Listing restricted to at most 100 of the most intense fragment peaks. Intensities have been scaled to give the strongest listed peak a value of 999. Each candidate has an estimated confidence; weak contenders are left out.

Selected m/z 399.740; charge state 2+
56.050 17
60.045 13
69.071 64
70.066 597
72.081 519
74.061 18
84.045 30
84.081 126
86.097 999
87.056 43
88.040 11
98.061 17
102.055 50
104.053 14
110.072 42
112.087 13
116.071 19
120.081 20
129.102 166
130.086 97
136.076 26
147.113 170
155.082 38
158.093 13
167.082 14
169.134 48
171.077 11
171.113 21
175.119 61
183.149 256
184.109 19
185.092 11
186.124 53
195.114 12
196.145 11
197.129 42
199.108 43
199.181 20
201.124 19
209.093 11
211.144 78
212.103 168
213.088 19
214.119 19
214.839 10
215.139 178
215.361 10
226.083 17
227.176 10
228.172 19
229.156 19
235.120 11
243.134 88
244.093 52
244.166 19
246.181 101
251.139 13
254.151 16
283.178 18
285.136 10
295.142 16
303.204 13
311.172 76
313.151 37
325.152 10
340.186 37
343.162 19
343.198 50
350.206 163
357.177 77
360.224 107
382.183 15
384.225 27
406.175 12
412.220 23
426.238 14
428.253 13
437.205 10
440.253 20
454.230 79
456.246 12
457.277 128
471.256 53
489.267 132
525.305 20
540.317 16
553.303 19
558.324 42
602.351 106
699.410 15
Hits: {"VPIENVK": "high"}
Modified residues: none; Chemical formula: C36H63N9O11; Matched intensity: 78%; Precursor neutral mass: 797.465 Da; Stretches of unproven order: none
Fragment ions: 70.066 immonium P; 72.081 immonium V; 84.045 immonium E-H2O; 84.081 immonium K-NH3; 86.097 immonium L/I; 87.056 immonium N; 102.055 immonium E; 129.102 y1-H2O; 130.086 y1-NH3; 147.113 y1; 169.134 a2; 183.149 internal-PI-CO; 186.124 internal-NV-CO; 197.129 b2; 211.144 internal-PI; 214.119 internal-NV; 215.139 internal-IE-CO; 226.083 internal-EN-H2O; 228.172 y2-H2O; 229.156 y2-NH3; 243.134 internal-IE; 244.093 internal-EN; 246.181 y2; 325.152 internal-ENV-H2O; 340.186 internal-PIE; 343.162 internal-ENV; 343.198 y3-NH3; 350.206 y6++; 357.177 internal-IEN; 360.224 y3; 454.230 internal-PIEN; 456.246 internal-IENV; 471.256 y4-H2O; 489.267 y4; 525.305 a5; 553.303 b5; 602.351 y5; 699.410 y6

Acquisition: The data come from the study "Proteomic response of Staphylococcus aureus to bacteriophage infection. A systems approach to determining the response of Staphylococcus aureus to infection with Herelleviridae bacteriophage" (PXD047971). Material from Staphylococcus aureus was analysed. Recorded for this sample: strain: SA191REV (sequence type 239); material: cells; medium: LB. Protease for the digest: trypsin. Instrument | Q Exactive HF.